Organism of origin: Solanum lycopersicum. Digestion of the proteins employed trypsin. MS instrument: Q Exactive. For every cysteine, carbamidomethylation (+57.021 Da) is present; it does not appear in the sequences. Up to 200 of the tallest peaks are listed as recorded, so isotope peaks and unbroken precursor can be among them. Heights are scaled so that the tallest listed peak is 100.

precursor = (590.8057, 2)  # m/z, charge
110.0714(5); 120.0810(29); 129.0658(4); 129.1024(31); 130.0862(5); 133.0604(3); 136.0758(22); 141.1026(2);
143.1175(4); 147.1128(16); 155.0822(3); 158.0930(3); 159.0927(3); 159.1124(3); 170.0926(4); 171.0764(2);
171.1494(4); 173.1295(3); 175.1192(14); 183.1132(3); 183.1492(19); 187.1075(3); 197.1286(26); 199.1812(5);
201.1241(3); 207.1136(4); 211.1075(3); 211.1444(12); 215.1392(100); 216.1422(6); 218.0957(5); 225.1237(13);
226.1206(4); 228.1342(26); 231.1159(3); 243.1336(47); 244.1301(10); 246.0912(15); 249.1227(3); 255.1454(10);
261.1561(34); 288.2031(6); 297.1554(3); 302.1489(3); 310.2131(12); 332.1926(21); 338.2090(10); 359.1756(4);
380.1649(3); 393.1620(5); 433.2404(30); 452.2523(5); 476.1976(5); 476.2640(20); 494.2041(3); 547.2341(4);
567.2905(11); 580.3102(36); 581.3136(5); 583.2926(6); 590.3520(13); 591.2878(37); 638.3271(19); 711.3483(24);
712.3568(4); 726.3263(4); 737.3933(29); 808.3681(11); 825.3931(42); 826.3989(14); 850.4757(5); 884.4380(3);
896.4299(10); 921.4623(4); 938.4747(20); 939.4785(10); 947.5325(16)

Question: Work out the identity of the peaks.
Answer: 147.1128 y1, 261.1561 y2, 332.1926 y3, 433.2404 y4, 580.3102 y5, 711.3483 y6, 825.3931 y7, 938.4747 y8, 243.1336 b2, 129.1024 y1-18, 130.0862 y1-17, 244.1301 y2-17, 808.3681 y7-17, 225.1237 b2-18, 338.2090 b3-18, 452.2523 b4-18, 583.2926 b5-18, 215.1392 a2, 218.0957 int. NM-28, 228.1342 int. IN, 246.0912 int. NM, 249.1227 int. FT, 359.1756 int. INM, 380.1649 int. MFT, 393.1620 int. NMF, 494.2041 int. NMFT, 120.0810 imm F, 216.1422 a2 isotope, 581.3136 y5 isotope, 712.3568 y6 isotope, 826.3989 y7 isotope, 939.4785 y8 isotope

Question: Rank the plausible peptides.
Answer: ELINMFTANK, 99%

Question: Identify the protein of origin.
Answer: Gamma aminobutyrate transaminase 2 (GABA-TP2, Q84P53), residues 95 to 104; number of other genes with the same peptide: 1.

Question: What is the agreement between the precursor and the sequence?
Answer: Taking 590.8052 as the calculated m/z, the error equals +0.9 ppm.